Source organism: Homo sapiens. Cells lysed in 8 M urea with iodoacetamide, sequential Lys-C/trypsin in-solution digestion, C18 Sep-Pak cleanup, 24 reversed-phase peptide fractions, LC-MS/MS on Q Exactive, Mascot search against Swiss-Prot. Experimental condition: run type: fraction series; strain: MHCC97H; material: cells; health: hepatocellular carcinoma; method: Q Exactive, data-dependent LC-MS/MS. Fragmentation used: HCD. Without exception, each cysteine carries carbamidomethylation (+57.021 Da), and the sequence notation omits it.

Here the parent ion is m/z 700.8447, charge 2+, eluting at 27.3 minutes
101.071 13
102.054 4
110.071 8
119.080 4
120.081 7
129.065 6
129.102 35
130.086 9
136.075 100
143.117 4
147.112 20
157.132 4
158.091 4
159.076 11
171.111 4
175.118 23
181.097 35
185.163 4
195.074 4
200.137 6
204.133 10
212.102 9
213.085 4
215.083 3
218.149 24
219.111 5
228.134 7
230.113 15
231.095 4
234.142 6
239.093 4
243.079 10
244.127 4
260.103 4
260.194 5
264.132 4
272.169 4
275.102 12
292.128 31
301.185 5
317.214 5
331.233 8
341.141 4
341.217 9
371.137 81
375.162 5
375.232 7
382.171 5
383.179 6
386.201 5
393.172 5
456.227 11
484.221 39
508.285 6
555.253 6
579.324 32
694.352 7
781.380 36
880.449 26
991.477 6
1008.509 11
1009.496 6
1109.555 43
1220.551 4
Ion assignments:
175.118	y1 +R
508.285	y4 +GLY
579.324	y5 +A
694.352	y6 +D
781.380	y7 +S
880.449	y8 +V
1008.509	y9 +Q
1109.555	y10 +T
292.128	b2 +YQ
393.172	b3 +T
158.091	y1-NH3
991.477	y9-NH3
275.102	b2-NH3
375.162	b3-H2O
264.132	a2
129.065	int(AG)
143.117	int(GL-CO)
171.111	int(GL)
200.137	int(QV-CO)
212.102	int(QT-H2O)
228.134	int(QV)
230.113	int(QT)
101.071	imm. Q
136.075	imm. Y
Match: YQTQVSDAGLYR (99%)
Formula: C61H93N17O21
Calculated monoisotopic mass: 1399.6732 Da
Error: +1.2 ppm
Explained intensity: 49%
Protein match: Prostaglandin F2 receptor negative regulator (PTGFRN, Q9P2B2)
Taxon: Homo sapiens
Stretches of unproven order: Y1-Q2, G9-Y11